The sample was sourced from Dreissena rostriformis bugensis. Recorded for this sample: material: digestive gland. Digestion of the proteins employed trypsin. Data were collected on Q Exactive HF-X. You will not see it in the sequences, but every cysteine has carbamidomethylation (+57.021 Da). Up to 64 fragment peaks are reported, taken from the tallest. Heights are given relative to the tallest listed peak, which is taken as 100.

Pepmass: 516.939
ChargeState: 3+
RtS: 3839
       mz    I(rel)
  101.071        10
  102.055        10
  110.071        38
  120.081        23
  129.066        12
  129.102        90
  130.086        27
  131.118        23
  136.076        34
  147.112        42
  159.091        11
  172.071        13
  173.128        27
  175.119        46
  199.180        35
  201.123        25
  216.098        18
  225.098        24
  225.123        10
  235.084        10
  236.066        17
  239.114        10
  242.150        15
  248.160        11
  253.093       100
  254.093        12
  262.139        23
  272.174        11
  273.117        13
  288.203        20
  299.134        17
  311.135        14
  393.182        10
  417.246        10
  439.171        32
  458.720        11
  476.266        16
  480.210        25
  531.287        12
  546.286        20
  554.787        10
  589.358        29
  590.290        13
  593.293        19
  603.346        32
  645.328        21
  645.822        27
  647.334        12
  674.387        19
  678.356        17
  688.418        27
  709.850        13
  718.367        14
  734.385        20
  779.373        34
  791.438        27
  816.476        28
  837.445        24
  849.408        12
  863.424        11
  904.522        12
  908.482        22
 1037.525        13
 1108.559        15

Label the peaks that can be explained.
175.119 -> y1+; 136.076 -> Imm-Y; 645.822 -> y11-NH3++; 837.445 -> y6+; 908.482 -> y7+; 645.328 -> y11-H2O++; 546.286 -> y4+; 674.387 -> y5+; 1108.559 -> y9+; 242.150 -> b2+; 718.367 -> y12++; 709.850 -> y12-NH3++; 1037.525 -> y8+; 101.071 -> Imm-Q; 225.123 -> b2-NH3+; 102.055 -> Imm-E; 554.787 -> y9++; 417.246 -> y3+

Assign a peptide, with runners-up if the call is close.
#1 LQQAAEAYKELER, very high
Probable co-eluting peptide: TNGAVIMAVR [z=2] - 216.098 -> b2+; 273.117 -> b3+; 476.266 -> y4+; 688.418 -> y6+; 816.476 -> y8+